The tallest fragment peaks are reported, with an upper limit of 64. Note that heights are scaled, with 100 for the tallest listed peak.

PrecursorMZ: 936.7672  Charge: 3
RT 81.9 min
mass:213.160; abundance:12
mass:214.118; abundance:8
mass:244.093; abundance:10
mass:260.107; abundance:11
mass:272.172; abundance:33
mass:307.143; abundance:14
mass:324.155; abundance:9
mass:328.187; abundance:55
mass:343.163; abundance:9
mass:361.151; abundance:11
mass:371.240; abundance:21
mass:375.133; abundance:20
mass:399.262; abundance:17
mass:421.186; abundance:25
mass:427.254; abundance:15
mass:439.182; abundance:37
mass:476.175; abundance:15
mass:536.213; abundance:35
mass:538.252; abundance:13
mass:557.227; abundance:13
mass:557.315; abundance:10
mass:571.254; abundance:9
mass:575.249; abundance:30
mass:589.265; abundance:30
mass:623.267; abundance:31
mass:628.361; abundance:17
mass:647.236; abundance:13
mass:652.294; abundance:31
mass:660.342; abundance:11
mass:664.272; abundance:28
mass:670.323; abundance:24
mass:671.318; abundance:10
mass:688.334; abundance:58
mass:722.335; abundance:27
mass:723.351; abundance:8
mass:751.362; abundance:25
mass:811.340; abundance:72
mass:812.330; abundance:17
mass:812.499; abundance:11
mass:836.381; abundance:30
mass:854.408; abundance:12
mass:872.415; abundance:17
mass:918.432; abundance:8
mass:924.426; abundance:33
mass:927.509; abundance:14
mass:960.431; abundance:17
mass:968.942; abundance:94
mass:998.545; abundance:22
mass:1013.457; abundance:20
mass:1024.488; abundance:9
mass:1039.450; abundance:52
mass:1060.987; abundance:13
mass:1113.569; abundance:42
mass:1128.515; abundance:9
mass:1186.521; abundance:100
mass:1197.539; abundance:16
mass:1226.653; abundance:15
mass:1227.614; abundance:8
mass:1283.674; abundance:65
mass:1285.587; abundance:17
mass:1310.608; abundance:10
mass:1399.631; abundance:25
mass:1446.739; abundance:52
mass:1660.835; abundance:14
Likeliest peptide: ITMQDVPSPPEDVNVFDIFQDNC(cam)K
Probability correct: 99%
Next best: none in contention
Molecular formula: C122H186N30O42S2
Calculated mass: 2807.2782 Da
Error: +0.5 ppm
Intensity explained: 56%
Backbone bonds with an ion: 13 of 23
Species: Psylliodes chrysocephalus
Neutral mass: 2807.280 Da
Order not shown by the fragments: I1-D5, P7-S8, P9-V13, C23-K24
Peak identities: 214.118 internal VN, 244.093 internal QD, 260.107 internal MQ, 307.143 y2, 324.155 internal PPE, 343.163 internal QDV, 375.133 internal MQD, 421.186 y3, 439.182 internal PPED, 536.213 y4, 538.252 internal PPEDV, 571.254 b5-H2O, 589.265 b5, 623.267 internal PSPPED, 652.294 internal PPEDVN, 660.342 a6, 664.272 y5, 670.323 b6-H2O, 688.334 b6, 811.340 y6, 854.408 b8-H2O, 872.415 b8, 924.426 y7, 960.431 y16-NH3++, 968.942 y16++, 1039.450 y8, 1060.987 y18++, 1186.521 y9, 1285.587 y10, 1399.631 y11

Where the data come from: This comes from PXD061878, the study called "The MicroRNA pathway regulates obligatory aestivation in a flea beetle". Taxon: Psylliodes chrysocephalus. Whole bodies of four females pooled, urea/thiourea extraction, chloroform/methanol precipitation, trypsin digestion in RapiGest, C18 StageTip cleanup; nano-LC reversed phase on Q Exactive HF, data-dependent top-10 HCD, label-free quantification in MaxQuant. Sample conditions: material: whole body, adult females (pool of 4). The digest was prepared with trypsin. Precursors were fragmented using HCD.